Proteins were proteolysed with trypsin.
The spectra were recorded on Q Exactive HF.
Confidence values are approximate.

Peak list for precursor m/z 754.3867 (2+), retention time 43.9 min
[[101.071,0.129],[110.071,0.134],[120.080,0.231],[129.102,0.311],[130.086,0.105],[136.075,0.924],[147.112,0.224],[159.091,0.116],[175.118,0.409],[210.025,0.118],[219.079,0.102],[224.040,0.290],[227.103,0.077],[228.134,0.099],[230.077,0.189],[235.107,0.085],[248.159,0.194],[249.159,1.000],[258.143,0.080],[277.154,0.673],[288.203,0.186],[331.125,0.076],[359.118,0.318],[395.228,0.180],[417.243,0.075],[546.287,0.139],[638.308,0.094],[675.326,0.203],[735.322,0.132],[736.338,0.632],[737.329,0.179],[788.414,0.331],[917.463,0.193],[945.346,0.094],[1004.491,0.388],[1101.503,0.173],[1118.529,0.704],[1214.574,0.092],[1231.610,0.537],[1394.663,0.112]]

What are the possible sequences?
IYINSELEEIER - near certain, 99%

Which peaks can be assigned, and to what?
136.08 → immonium Y
175.12 → y1
228.13 → int. IN
249.16 → a2
277.15 → b2
331.13 → int. NSE
417.24 → y3
546.29 → y4
675.33 → y5
788.41 → y6
917.46 → y7
1004.49 → y8
1101.50 → y9-NH3
1118.53 → y9
1214.57 → y10-NH3
1231.61 → y10
1394.66 → y11

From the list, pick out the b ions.
b2.

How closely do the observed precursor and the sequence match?
With a calculated m/z of 754.3856, the error comes to +1.5 ppm.

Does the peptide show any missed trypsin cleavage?
Missed sites: 0.

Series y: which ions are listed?
y1, y3, y4, y5, y6, y7, y8, y9, y10 and y11.